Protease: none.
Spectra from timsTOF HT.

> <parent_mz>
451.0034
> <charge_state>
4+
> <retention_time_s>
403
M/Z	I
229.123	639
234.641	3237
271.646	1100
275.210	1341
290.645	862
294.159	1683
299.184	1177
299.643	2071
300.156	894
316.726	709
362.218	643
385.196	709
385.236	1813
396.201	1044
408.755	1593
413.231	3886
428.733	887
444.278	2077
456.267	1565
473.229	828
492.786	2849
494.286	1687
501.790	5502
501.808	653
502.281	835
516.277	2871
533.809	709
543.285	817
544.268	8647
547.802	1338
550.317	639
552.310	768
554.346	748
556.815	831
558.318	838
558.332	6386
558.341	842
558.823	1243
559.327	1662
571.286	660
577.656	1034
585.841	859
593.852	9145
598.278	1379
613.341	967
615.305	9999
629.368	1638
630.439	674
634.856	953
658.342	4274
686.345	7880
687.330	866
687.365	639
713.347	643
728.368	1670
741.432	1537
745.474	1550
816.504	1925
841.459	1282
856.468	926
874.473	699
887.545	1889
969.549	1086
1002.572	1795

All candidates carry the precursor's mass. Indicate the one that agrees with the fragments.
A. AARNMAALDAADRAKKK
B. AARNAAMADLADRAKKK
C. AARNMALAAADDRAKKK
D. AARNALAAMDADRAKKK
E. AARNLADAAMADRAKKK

Candidate A. Tally of matched b and y ions: 17 for A, 9 for B, 11 for C, 7 for D and 7 for E.

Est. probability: 0.99
Ions assigned:
275.210,y2
299.184,b3
299.643,b6-NH3(2+)
300.156,int ALD
396.201,b4-NH3
408.755,y7(2+)
413.231,b4
444.278,y8(2+)
473.229,int ARNM
492.786,y9-H2O(2+)
501.790,y9(2+)
516.277,a5
544.268,b5
558.332,y10(2+)
593.852,y11(2+)
598.278,b6-NH3
615.305,b6
629.368,y12(2+)
630.439,y5
686.345,b7
745.474,y6
816.504,y7
856.468,y16-H2O(2+)
887.545,y8
1002.572,y9